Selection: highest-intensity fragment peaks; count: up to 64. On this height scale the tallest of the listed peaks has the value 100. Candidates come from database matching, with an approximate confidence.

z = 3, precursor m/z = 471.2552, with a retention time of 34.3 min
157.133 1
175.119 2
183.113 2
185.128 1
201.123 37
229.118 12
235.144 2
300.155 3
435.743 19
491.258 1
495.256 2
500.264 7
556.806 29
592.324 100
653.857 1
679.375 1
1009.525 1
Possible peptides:
* DLALEPRELAER, probability 0.90
PTMs: none
Theoretical neutral mass: 1410.7467 Da
Matched intensity: 96%
Bond coverage: 5 of 11
Observed mass: 1410.744 Da
Marked peaks:
157.133,int LA-CO
175.119,y1
185.128,int LA
201.123,a2
229.118,b2
300.155,b3
435.743,y7 2+
491.258,y8-H2O 2+
500.264,y8 2+
556.806,y9 2+
592.324,y10 2+

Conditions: Fragmentation type: HCD. Material: synthetic peptides.